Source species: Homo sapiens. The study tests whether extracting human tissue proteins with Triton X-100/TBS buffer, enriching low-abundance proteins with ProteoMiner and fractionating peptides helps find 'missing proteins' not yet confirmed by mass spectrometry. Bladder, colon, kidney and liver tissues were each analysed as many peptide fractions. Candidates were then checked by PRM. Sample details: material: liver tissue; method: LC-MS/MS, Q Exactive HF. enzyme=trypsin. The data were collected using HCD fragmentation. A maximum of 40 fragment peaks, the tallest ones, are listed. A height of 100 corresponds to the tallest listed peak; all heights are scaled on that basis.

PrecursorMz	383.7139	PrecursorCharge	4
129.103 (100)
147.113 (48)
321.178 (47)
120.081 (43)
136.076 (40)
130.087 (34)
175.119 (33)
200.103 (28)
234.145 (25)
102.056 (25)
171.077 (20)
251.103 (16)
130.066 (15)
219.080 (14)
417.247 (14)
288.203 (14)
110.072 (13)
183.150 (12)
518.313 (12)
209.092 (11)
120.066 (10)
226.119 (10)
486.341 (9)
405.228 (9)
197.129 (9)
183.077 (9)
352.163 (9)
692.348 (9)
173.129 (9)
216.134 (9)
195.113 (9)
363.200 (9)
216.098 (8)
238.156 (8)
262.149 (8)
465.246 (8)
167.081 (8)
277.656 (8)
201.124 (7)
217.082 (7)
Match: NKVEQLKEELSSK
ID confidence: 90%
Calculated mass: 1530.8253 Da
Error: +0.8 ppm
Bond coverage: 4 of 12
From protein: ELKS/Rab6-interacting/CAST family member 1 (ERC1, Q8IUD2)
Precursor neutral mass: 1530.826 Da
Order not fixed by the main ion series: N1-K7, E8-L10
Marked peaks:
129.103 (100) = y1-H2O
147.113 (48) = y1
321.178 (47) = y3
120.081 (43) = none
136.076 (40) = none
130.087 (34) = y1-NH3
175.119 (33) = none
200.103 (28) = none
234.145 (25) = y2
102.056 (25) = immonium E
171.077 (20) = none
251.103 (16) = none
130.066 (15) = none
219.080 (14) = none
417.247 (14) = none
288.203 (14) = none
110.072 (13) = none
183.150 (12) = none
518.313 (12) = none
209.092 (11) = none
120.066 (10) = none
226.119 (10) = b2-NH3
486.341 (9) = none
405.228 (9) = none
197.129 (9) = none
183.077 (9) = none
352.163 (9) = none
692.348 (9) = y6
173.129 (9) = none
216.134 (9) = y2-H2O
195.113 (9) = none
363.200 (9) = none
216.098 (8) = none
238.156 (8) = none
262.149 (8) = none
465.246 (8) = none
167.081 (8) = none
277.656 (8) = none
201.124 (7) = none
217.082 (7) = none